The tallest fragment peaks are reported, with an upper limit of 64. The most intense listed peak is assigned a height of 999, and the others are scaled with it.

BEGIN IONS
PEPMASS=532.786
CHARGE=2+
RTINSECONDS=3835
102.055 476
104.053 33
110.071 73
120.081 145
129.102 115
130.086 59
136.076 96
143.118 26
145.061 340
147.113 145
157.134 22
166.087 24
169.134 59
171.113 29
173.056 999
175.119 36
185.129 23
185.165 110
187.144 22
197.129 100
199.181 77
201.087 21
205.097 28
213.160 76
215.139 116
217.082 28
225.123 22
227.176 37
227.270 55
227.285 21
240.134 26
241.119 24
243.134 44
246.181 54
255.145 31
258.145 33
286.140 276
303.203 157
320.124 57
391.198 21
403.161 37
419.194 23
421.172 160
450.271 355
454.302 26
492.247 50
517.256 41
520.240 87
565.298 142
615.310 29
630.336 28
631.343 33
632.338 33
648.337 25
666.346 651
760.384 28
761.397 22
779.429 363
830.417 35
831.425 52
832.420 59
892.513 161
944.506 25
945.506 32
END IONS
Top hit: [Carbamyl]-ELITDFGVK
Confidence: fairly high
Other contenders: none
Calculated mass: 1063.5550 Da; Matched intensity: 78%; Neutral mass: 1063.557 Da; Residues the ladder does not order: none
Ion assignments: 102.055: imm. E, 120.081: imm. F, 129.102: y1-H2O, 130.086: y1-NH3, 145.061: a1, 147.113: y1, 173.056: b1, 187.144: int. IT-CO, 197.129: int. IT-H2O, 199.181: int. LI-CO, 205.097: int. FG, 215.139: int. IT, 217.082: int. TD, 227.176: int. LI, 246.181: y2, 258.145: a2, 286.140: b2, 303.203: y3, 320.124: int. DFG, 419.194: int. DFGV, 421.172: int. TDFG, 450.271: y4, 565.298: y5, 648.337: y6-H2O, 666.346: y6, 779.429: y7, 892.513: y8

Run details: The protease here was trypsin. Fragmentation by HCD.